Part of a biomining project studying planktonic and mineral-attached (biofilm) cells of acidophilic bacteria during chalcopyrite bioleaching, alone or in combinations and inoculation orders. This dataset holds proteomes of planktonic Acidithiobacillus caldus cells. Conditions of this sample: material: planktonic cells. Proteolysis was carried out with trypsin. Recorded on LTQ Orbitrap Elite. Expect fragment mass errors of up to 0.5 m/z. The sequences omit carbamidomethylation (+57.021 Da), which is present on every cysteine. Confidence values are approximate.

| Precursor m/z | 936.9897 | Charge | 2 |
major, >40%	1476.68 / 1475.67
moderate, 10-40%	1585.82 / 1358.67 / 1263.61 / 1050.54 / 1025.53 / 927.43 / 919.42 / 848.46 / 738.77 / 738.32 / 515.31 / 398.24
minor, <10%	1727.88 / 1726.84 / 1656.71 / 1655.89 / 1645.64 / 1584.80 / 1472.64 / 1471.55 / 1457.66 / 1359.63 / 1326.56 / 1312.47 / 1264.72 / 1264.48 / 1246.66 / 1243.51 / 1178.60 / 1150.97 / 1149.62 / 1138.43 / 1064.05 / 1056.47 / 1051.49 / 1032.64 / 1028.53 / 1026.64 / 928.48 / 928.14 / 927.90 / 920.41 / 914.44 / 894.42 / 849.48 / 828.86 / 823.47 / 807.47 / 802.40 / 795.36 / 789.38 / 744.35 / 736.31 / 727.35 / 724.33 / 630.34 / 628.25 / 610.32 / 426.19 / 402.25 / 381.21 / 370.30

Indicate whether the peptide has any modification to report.
Nope.

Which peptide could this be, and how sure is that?
KVGIPDNVSDSMDLLAAK (prob. 99%)

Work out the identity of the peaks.
370.30 [a4], 381.21 [b4-NH3], 398.24 [b4], 402.25 [y4], 515.31 [y5], 610.32 [b6], 630.34 [y6], 724.33 [b7], 736.31 [b14++], 738.32 [y14++], 744.35 [y7-NH3], 823.47 [b8], 848.46 [y8], 849.48 [y8 isotope], 928.14 [precursor-H2O++], 1025.53 [b10], 1026.64 [b10 isotope], 1050.54 [y10], 1051.49 [y10 isotope], 1149.62 [y11], 1243.51 [b12], 1246.66 [y12-NH3], 1263.61 [y12], 1264.48 [y12 isotope], 1358.67 [b13], 1359.63 [b13 isotope], 1457.66 [y14-H2O], 1475.67 [y14], 1476.68 [y14 isotope], 1584.80 [b15], 1655.89 [b16], 1656.71 [b16 isotope], 1727.88 [y17-NH3]